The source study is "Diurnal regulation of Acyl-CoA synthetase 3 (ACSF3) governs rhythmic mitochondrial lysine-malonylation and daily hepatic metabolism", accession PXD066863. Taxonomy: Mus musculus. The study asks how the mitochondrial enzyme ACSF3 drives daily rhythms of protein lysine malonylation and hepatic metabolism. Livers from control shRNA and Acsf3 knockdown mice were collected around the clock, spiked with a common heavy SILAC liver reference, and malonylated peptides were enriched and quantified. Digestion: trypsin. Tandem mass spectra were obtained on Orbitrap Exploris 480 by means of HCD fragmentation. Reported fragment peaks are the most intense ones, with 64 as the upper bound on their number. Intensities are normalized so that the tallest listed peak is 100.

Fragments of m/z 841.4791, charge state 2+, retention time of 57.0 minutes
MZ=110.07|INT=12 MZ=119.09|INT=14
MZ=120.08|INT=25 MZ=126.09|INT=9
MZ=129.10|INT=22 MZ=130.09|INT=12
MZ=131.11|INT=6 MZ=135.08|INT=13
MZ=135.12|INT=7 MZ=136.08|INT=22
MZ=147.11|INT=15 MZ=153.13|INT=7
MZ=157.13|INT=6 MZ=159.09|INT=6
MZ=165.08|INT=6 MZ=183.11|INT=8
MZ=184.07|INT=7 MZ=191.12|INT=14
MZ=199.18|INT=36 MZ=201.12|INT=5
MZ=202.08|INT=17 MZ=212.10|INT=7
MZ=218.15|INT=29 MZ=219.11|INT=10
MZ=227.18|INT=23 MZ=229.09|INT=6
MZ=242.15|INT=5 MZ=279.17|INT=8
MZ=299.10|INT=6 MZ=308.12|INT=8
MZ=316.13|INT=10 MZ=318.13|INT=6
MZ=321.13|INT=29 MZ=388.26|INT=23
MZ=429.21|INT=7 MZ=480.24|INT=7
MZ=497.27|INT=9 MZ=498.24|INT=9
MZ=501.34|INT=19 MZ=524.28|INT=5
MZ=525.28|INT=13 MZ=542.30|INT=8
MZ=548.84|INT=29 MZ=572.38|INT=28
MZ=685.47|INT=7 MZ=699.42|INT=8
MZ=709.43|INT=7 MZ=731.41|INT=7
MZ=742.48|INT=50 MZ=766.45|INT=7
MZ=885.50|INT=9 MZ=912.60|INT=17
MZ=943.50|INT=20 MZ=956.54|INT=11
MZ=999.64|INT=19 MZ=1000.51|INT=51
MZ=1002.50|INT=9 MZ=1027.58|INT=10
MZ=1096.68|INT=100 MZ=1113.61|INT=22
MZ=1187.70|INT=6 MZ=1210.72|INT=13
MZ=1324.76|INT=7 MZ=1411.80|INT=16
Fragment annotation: y1 (147.11), y2 (218.15), y4 (388.26), y5 (501.34), y6 (572.38), y7 (685.47), y8 (742.48), b2 (227.18), b5 (542.30), y1-H2O (129.10), y1-NH3 (130.09), y2-NH3 (201.12), b5-H2O (524.28), b5-NH3 (525.28), a2 (199.18), internal GLA (242.15), internal SNN (316.13), internal LSNN (429.21)
Sequences that fit:
1. ILSNNPSK[+86.0004]GLALGIAK (confident, 99%)
Molecular formula: C74H128N20O24
Theoretical neutral mass: 1680.9410 Da
Error: +1.6 ppm
Matched intensity: 33%
Backbone bonds with an ion: 9 of 15